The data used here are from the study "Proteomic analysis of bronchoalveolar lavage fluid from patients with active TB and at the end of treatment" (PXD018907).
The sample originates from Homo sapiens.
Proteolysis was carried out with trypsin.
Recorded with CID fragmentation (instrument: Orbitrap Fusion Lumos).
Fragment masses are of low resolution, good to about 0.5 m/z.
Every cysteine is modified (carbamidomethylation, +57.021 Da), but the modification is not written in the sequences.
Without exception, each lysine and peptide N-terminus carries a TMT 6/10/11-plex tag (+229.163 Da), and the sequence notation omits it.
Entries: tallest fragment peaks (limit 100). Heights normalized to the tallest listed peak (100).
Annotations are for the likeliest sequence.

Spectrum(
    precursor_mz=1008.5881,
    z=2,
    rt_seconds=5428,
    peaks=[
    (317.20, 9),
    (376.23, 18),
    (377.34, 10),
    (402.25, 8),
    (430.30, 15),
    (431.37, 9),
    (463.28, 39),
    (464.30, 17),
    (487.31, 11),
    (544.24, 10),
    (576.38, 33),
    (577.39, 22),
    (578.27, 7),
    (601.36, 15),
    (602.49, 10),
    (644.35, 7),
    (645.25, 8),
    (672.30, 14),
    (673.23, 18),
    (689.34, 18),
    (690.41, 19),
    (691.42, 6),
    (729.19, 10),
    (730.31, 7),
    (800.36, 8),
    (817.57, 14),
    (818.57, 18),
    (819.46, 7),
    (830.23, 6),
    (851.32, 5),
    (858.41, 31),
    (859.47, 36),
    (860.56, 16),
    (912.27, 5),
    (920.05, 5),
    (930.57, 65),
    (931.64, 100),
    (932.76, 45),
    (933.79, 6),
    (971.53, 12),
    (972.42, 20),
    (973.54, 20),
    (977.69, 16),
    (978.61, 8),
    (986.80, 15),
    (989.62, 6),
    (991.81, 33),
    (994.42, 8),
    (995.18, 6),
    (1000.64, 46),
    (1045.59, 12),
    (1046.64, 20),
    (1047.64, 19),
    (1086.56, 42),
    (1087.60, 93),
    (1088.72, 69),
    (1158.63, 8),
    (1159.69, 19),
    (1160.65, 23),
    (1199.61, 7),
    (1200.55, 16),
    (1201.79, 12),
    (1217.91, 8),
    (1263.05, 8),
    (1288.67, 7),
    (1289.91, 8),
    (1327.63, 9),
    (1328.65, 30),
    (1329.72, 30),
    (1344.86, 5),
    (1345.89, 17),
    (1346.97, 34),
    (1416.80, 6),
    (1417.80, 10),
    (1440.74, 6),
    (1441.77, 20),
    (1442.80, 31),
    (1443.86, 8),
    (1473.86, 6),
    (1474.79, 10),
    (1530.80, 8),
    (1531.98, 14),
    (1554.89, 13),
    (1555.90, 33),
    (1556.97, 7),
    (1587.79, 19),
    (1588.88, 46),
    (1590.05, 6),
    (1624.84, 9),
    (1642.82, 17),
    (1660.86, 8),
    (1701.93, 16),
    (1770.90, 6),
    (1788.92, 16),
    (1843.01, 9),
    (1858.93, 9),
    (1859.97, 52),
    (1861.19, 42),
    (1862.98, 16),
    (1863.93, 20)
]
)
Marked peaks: 376.23: y1, 463.28: y2, 576.38: y3, 689.34: y4, 817.57: y5, 930.57: y6, 1045.59: y7, 1158.63: y8, 1344.86: y10, 317.20: b1, 430.30: b2, 487.31: b3, 544.24: b4, 601.36: b5, 672.30: b6, 858.41: b8, 971.53: b9, 1086.56: b10, 1199.61: b11, 1327.63: b12, 1440.74: b13, 402.25: a2, 464.30: y2 isotope
Proposed sequence: SIGGGAGEIDLQILSK, firm, 99%
Elemental formula: C83[13C]8H156N20[15N]2O28
Bonds covered: 14 of 15
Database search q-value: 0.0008
Protein: Histamine N-methyltransferase (HNMT, P50135)
Protein positions: 58-73
Taxon: Homo sapiens
Termini: one end was not made by the enzyme
Order taken from the database: G7-E8